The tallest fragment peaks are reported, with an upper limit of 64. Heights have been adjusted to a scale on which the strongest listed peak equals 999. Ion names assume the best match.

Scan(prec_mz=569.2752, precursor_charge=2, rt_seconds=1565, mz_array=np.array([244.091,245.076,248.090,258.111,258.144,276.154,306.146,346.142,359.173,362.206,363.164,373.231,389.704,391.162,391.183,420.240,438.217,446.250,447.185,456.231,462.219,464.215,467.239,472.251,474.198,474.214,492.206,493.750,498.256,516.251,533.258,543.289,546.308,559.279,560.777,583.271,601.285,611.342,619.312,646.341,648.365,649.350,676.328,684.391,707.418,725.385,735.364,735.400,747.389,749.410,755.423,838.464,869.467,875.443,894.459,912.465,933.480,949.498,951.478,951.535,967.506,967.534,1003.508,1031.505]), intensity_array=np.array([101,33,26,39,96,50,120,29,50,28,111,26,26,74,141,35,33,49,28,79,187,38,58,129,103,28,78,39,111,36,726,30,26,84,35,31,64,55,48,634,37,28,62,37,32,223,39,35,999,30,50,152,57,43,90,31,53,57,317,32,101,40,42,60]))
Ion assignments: 276.15 [y2 +EK] | 391.18 [y3 +D] | 462.22 [y4 +A] | 533.26 [y5 +A] | 646.34 [y6 +I] | 747.39 [y7 +T] | 894.46 [y8 +F] | 951.48 [y9 +G] | 244.09 [b3 +DAG] | 391.16 [b4 +F] | 492.21 [b5 +T] | 676.33 [b7 +IA] | 258.14 [y2-18] | 933.48 [y9-18] | 467.24 [y9-18^2+] | 474.20 [b5-18] | 363.16 [a4] | 464.22 [a5] | 245.08 [internal DE] | 306.15 [internal GFT] | 362.21 [internal FTI]
Ranking:
- DAGFTIAADEK | very strong, 99%
Modified residues: none
Calculated mass: 1136.5350 Da
Precursor error: +0.8 ppm
Explained intensity: 64%
Bonds covered: 8 of 10
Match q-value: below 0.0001
Protein: Leu/Ile/Val-binding protein homolog 5 (BruAb2_1129, Q576D4)
Residues: 200-210

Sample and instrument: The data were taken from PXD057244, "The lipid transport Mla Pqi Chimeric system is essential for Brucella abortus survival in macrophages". Sampled organism(s): Brucella abortus. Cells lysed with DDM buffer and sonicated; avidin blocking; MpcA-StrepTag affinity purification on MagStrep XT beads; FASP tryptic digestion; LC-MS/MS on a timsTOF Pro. Recorded for this sample: material: cell lysate; extract: Strep-tag affinity pull-down of MpcA (MagStrep XT beads). Digestion was done with trypsin. Source instrument: timsTOF Pro.